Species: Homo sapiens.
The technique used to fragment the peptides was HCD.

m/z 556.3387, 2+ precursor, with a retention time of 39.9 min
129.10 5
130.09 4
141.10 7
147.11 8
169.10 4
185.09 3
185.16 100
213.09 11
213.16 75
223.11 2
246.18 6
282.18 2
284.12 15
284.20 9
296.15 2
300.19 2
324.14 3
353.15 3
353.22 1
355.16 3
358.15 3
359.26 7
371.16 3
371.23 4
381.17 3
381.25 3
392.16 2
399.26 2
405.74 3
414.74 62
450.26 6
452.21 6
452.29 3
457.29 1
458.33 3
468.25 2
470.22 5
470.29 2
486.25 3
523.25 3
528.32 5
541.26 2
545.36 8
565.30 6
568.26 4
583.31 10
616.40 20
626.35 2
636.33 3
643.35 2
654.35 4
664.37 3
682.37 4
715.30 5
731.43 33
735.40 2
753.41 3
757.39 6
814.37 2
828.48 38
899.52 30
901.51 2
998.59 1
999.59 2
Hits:
  LVAPDASVLVK 99%
Molecular formula: C51H90N12O15 | Monoisotopic mass: 1110.6649 Da | Precursor mass error: -1.8 ppm | Protein's organism: Homo sapiens | Neutral mass: 1110.663 Da | Residues the ladder does not order: none
Peak assignments:
129.10: y1-H2O
130.09: y1-NH3
141.10: AP-CO internal
147.11: y1
169.10: AP internal
185.09: PD-CO internal
185.16: a2
213.09: PD internal
213.16: b2
246.18: y2
284.12: APD internal
284.20: b3
300.19: y6-NH3^2
355.16: APDA internal
359.26: y3
371.16: PDAS internal
371.23: ASVL internal
381.25: b4
399.26: SVLV internal
405.74: y8-H2O^2
414.74: y8^2
450.26: y9^2
458.33: y4
470.22: PDASV internal
545.36: y5
583.31: PDASVL internal
616.40: y6
626.35: a7
636.33: b7-H2O
654.35: b7
731.43: y7
735.40: b8-H2O
753.41: b8
828.48: y8
899.52: y9
998.59: y10